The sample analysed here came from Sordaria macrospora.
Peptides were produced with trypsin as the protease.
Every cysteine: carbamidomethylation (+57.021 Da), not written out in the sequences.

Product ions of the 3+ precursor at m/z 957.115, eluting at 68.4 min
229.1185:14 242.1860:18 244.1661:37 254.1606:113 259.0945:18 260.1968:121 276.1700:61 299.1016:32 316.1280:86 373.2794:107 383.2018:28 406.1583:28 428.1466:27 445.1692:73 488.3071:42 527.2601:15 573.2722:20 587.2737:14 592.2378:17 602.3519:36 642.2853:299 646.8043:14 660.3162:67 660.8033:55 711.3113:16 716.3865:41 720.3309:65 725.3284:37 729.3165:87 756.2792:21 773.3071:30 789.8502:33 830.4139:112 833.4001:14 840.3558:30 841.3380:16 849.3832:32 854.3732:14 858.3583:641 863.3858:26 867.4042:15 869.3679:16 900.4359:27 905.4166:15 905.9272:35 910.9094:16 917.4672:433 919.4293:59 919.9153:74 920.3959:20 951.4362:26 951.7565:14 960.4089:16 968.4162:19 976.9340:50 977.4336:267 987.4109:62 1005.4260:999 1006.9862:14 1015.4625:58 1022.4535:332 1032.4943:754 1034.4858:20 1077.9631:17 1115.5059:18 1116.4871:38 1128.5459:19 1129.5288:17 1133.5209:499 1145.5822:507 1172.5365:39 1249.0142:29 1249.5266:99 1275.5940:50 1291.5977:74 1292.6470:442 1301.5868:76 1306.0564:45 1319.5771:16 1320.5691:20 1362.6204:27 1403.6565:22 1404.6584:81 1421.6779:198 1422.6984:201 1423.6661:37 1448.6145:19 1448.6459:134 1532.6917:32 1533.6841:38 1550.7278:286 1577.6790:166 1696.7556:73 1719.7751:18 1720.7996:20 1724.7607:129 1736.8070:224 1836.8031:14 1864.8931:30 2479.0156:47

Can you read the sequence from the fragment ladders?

Given a precursor m/z of 957.115 and a charge of 3+, the neutral mass equals 2868.323 Da.

y ions: C-terminus first, starting mass water plus a proton (19.018):
y2 260.1968: +241.1790 = a gap consistent with K + L/I
y3 373.2794: +113.0826 = L/I
y4 488.3071: +115.0277 = D
y5 602.3519: +114.0448 = N
y6 716.3865: +114.0346 = N
y8 917.4672: +201.0807 = a gap consistent with N + S
y9 1032.4943: +115.0271 = D
y10 1145.5822: +113.0879 = L/I
y11 1292.6470: +147.0648 = F
y12 1421.6779: +129.0309 = E
y13 1550.7278: +129.0499 = E
y14 1736.8070: +186.0792 = W
y15 1864.8931: +128.0861 = K
Last y ion to whole peptide (MH+): 1004.44 = a gap that this step does not resolve

From a start of one proton (1.007), the b ions read from the N-terminal end:
b2 254.1606: +253.1533 = a gap consistent with P + R
b3 383.2018: +129.0412 = E
b5 527.2601: +144.0583 = a gap consistent with G + S
b6 642.2853: +115.0252 = D
b7 729.3165: +87.0312 = S
b8 858.3583: +129.0418 = E
b9 1005.4260: +147.0677 = F
b10 1133.5209: +128.0949 = K
b12 1448.6459: +315.1250 = a gap consistent with E + W
b13 1577.6790: +129.0331 = E
b14 1724.7607: +147.0817 = F

The steps fix [253.1533]E[144.0583]DSEFKWEEFLD[201.0807]NNDL[241.1790], where a mass stands for residues that they leave open. L = Leu or Ile.

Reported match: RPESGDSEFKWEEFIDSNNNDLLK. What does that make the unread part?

Gap 253.1533 -> RP (253.154)
Gap 144.0583 -> SG (144.053)
Gap 201.0807 -> SN (201.075)
Gap 241.1790 -> LK (241.179)
Total: 2868.320 Da calculated, 2868.323 Da from the precursor.

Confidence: 99%
Peak annotations: 229.12 is internal ID, 242.19 is y2-H2O, 254.16 is b2, 259.09 is internal EE, 260.20 is y2, 276.17 is internal FK, 316.13 is internal WE, 373.28 is y3, 383.20 is b3, 406.16 is internal EEF, 445.17 is internal WEE, 488.31 is y4, 527.26 is b5, 592.24 is internal WEEF, 602.35 is y5, 642.29 is b6, 660.32 is b11²⁺, 711.31 is b7-H2O, 716.39 is y6, 729.32 is b7, 840.36 is b8-H2O, 841.34 is b8-NH3, 854.37 is b14-NH3²⁺, 858.36 is b8, 900.44 is y8-NH3, 910.91 is b15-NH3²⁺, 917.47 is y8, 919.43 is b15²⁺, 951.44 is prec-NH3³⁺, 968.42 is b16-NH3²⁺, 976.93 is b16²⁺, 977.43 is a9, 987.41 is b9-H2O, 1005.43 is b9, 1015.46 is y9-NH3, 1032.49 is y9, 1115.51 is b10-H2O, 1116.49 is b10-NH3, 1128.55 is y10-NH3, 1133.52 is b10, 1145.58 is y10, 1249.01 is b21²⁺, 1291.60 is a11, 1292.65 is y11, 1301.59 is b11-H2O, 1319.58 is b11, 1320.57 is b11 isotope, 1403.66 is y12-H2O, 1404.66 is y12-NH3, 1421.68 is y12, 1448.65 is b12, 1533.68 is y13-NH3, 1550.73 is y13, 1577.68 is b13, 1696.76 is a14, 1719.78 is y14-NH3, 1724.76 is b14, 1736.81 is y14, 1864.89 is y15, 2479.02 is b21-H2O